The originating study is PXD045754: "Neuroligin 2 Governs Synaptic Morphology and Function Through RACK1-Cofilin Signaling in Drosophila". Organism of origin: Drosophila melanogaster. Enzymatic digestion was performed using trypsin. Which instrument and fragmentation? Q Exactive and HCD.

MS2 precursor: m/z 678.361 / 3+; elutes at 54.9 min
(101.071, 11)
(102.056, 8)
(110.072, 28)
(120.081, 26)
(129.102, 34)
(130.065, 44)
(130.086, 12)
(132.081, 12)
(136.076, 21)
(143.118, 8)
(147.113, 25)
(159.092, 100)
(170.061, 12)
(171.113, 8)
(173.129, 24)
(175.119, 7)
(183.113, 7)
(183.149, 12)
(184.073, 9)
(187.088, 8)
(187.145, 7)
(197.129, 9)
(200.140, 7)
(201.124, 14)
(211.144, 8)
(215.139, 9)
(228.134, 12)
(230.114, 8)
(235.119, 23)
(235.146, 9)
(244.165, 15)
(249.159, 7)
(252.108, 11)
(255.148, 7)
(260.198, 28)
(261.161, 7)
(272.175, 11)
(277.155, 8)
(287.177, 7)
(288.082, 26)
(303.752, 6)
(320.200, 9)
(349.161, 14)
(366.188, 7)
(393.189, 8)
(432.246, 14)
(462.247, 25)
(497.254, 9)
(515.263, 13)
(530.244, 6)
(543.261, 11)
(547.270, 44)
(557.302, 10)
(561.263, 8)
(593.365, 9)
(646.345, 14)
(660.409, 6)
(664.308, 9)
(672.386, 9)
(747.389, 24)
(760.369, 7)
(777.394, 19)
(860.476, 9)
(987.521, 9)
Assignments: y1+ +K (147.113); y2+ +L (260.198); y4+ +GD (432.246); y5+ +N[Deamidated] (547.270); y6+ +V (646.345); y7+ +T (747.389); y8+ +L (860.476); b2+ +VT (201.124); b6+ (664.308); b7+ +L (777.394); b9+ +PL (987.521); y1-H2O+ (129.102); y1-NH3+ (130.086); y5-NH3+ (530.244); y9-NH3++ (515.263); b2-H2O+ (183.113); b7-NH3+ (760.369); a2+ (173.129); int(LP-CO) (183.149); int(LT-CO) (187.145); int(LT-H2O) (197.129); int(NL-CO) (200.140); int(LP) (211.144); int(LT) (215.139); int(NL) (228.134); int(PH) (235.119); int(HN) (252.108); int(N[Deamidated]GD) (288.082); int(PHN) (349.161); int(PHNL) (462.247); int(PHNLPL) (672.386); imm. H (110.072); imm. W (159.092)
Candidates, best first:
1. VTDPHNLPLWLTVN[Deamidated]GDLK | 0.99
Modifications: deamidation on N14
Chemical formula: C93H145N23O28
Matched intensity: 64%
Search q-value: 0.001
Precursor neutral mass: 2032.061 Da
Order not fixed by the main ion series: V1-T2, D3-N6, P8-L9, G15-D16